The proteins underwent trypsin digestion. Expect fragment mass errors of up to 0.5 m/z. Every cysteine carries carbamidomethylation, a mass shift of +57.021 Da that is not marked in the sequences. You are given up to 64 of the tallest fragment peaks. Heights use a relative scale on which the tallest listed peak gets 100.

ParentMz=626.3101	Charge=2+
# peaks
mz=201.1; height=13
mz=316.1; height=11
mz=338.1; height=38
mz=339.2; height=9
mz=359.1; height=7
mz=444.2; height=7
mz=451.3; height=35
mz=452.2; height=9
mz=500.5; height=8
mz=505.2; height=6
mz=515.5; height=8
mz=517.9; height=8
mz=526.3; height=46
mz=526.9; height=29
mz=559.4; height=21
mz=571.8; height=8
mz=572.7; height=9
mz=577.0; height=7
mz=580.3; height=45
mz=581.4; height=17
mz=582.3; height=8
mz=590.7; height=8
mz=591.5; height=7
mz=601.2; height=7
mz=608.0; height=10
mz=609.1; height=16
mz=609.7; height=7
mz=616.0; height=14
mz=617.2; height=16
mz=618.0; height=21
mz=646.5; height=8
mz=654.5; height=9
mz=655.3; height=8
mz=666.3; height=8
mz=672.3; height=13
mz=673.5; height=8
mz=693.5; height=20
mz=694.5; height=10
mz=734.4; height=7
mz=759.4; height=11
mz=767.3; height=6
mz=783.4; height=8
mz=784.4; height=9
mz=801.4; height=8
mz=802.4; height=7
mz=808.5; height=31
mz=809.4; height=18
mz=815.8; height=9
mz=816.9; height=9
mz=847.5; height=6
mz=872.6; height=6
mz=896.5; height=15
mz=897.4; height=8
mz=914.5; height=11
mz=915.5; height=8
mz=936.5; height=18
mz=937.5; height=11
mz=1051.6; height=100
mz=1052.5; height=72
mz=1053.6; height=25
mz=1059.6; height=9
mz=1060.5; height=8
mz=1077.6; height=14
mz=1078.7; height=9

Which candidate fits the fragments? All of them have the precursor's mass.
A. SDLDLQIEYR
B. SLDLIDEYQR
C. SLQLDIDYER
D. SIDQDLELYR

D; SIDQDLELYR. The b and y ions that match come to 8 for A, 7 for B, 5 for C and 17 for D.

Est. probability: 0.99
Explained peaks:
1051.6: y8
1052.5: y8 isotope
526.3: y8^2+
580.3: y4
338.1: y2
451.3: y3
808.5: y6
559.4: b5
693.5: y5
809.4: y6 isotope
936.5: y7
581.4: y4 isotope
896.5: b8-18
1077.6: b9
672.3: b6
201.1: b2
914.5: b8
316.1: b3
937.5: y7 isotope
694.5: y5 isotope
1059.6: b9-18
452.2: y3 isotope
1078.7: b9 isotope
784.4: b7-17
801.4: b7
783.4: b7-18
915.5: b8 isotope
444.2: b4